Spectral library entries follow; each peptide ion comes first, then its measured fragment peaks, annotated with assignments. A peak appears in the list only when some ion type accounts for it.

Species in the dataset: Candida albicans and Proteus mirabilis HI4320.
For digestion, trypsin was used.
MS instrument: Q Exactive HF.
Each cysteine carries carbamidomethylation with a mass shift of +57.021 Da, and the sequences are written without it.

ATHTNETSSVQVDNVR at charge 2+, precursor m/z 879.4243
175.119	47	y1
292.140	37	b3-H2O
310.151	61	b3
340.162	20	internal-THT
388.231	100	y3
411.199	29	b4
503.259	21	y4
602.327	18	y5
730.386	28	y6
916.486	26	y8
1003.520	42	y9
1104.565	52	y10
1233.612	27	y11
1347.653	49	y12
1448.699	52	y13
Assignment confidence: 99%

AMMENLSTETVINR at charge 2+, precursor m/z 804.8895
175.090	41	a2
175.118	30	y1
203.085	50	b2
233.094	14	internal-ME-CO
244.092	11	internal-EN
261.090	25	internal-ME
272.136	9	y2-NH3
289.160	16	y2
334.127	8	b3
375.133	25	internal-MEN
385.218	8	y3-NH3
402.244	20	y3
501.312	16	y4
602.358	24	y5
731.403	14	y6
832.446	27	y7
919.483	100	y8
1032.559	19	y9
1146.612	33	y10
1275.656	14	y11
Assignment confidence: 99%

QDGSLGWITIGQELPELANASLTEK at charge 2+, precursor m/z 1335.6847
159.092	31	imm. W
215.139	15	internal-IT
227.101	19	internal-PE
244.108	20	internal-GW
258.145	15	y2-H2O
340.187	29	internal-ELP
357.192	17	internal-LGW
370.137	26	b4-H2O
371.121	20	b4-NH3
377.202	37	y3
388.147	17	b4
483.223	19	b5-H2O
484.201	26	b5-NH3
490.289	20	y4
541.225	74	b6-NH3
577.320	44	y5
596.305	28	internal-PELANA
648.360	28	y6
716.341	14	a7
726.324	19	b7-H2O
727.300	23	b7-NH3
744.335	17	b7
762.398	51	y7
833.438	42	y8
946.524	21	y9
1172.613	100	y11
1285.689	22	y12
1599.812	38	y15
Assignment confidence: 99%